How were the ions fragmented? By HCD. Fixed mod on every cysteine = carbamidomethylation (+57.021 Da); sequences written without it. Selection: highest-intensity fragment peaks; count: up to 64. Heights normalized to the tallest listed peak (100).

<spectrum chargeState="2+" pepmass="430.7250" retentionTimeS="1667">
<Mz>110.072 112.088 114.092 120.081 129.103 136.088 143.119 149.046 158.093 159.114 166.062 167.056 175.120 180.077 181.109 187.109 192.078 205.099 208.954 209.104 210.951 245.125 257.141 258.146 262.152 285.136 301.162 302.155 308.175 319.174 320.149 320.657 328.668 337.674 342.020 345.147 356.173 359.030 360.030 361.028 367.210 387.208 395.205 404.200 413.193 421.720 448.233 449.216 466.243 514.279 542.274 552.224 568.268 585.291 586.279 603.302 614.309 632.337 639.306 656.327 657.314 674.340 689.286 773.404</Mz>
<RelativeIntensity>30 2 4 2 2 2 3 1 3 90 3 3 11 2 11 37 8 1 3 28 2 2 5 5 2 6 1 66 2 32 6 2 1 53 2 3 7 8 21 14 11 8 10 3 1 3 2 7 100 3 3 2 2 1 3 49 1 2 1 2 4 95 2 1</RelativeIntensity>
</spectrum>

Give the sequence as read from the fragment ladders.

Neutral precursor mass: 859.435 Da, from m/z 430.7250 at charge 2+.

y ladder from the C-terminus, baseline water + proton = 19.018:
y1 175.120: +156.102 = R
y2 262.152: +87.032 = S
y3 319.174: +57.022 = G
y4 466.243: +147.069 = F
y5 603.302: +137.059 = H
y6 674.340: +71.038 = A
y7 773.404: +99.064 = V
What remains between the final y ion and the whole peptide (MH+)? 87.04 = S

Take a proton (1.007) as the start and read the b series from the N-terminus:
b2 187.109: +186.102 = a gap, perhaps S + V
b3 258.146: +71.037 = A
b4 395.205: +137.059 = H
b5 542.274: +147.069 = F
Last b ion to whole peptide (MH+, less water): 300.16 = an unresolved gap

So the match is SVAHFGSR, and its mass works out to 859.430 Da.

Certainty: 0.99
Peak assignments:
110.07 immonium H
112.09 immonium R-NH3
120.08 immonium F
158.09 y1-NH3
159.11 a2
175.12 y1
181.11 internal AH-CO
187.11 b2
205.10 internal FG
209.10 internal AH
245.13 y2-NH3
257.14 internal HF-CO
258.15 b3
262.15 y2
285.14 internal HF
301.16 y3-H2O
302.16 y5++
308.18 internal VAH
319.17 y3
328.67 y6-H2O++
337.67 y6++
356.17 internal AHF
367.21 a4
387.21 y7++
395.21 b4
413.19 internal AHFG
421.72 p-H2O++
448.23 y4-H2O
449.22 y4-NH3
466.24 y4
514.28 a5
542.27 b5
585.29 y5-H2O
586.28 y5-NH3
603.30 y5
656.33 y6-H2O
657.31 y6-NH3
674.34 y6
773.40 y7